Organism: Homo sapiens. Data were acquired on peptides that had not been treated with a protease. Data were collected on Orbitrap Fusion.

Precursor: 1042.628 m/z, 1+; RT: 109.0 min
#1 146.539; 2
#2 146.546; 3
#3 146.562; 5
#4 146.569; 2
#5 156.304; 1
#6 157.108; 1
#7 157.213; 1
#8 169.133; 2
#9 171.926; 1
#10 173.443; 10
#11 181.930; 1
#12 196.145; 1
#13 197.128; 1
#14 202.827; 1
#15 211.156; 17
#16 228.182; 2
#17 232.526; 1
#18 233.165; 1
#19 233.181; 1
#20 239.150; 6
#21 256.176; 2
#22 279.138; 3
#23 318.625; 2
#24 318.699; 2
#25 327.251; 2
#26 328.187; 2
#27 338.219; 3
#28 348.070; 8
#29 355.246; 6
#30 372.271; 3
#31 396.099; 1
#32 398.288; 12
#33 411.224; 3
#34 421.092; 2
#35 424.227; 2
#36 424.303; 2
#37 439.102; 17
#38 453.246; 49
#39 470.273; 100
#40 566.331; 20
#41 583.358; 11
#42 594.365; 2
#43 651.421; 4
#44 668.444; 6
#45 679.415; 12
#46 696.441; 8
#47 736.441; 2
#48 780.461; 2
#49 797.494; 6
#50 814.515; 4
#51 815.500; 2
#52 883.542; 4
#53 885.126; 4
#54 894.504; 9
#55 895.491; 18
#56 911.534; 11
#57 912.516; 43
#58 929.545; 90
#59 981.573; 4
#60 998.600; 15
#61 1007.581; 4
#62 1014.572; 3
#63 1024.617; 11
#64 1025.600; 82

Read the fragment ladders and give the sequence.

For the precursor at m/z 1042.628 in charge state 1+, the neutral mass is 1041.621 Da.

b series, reading in from the N-terminus, initial value a proton (1.007):
b2 256.176: +255.169 = possibly R + V (order not shown)
b3 355.246: +99.070 = V
b4 470.273: +115.027 = D
b5 583.358: +113.085 = L/I
b6 696.441: +113.083 = L/I
b7 797.494: +101.053 = T
b8 911.534: +114.040 = N
Remaining mass between the last b ion and MH+ - H2O: 113.08 = L/I

Reading, N- to C-terminus: (255.169 Da)VDLLTNL (unresolved stretches are given as masses). Each L may be isoleucine.

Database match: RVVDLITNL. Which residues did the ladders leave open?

- RV: calculated 255.170, observed 255.169
The peptide's calculated mass is 1041.618 Da.

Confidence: 0.99
Ions assigned:
228.182,a2
256.176,b2
327.251,a3
328.187,internal VDL
355.246,b3
453.246,b4-17
470.273,b4
566.331,b5-17
583.358,b5
668.444,a6
679.415,b6-17
696.441,b6
780.461,b7-17
797.494,b7
883.542,a8
894.504,b8-17
911.534,b8
1024.617,precursor-18
1025.600,precursor-17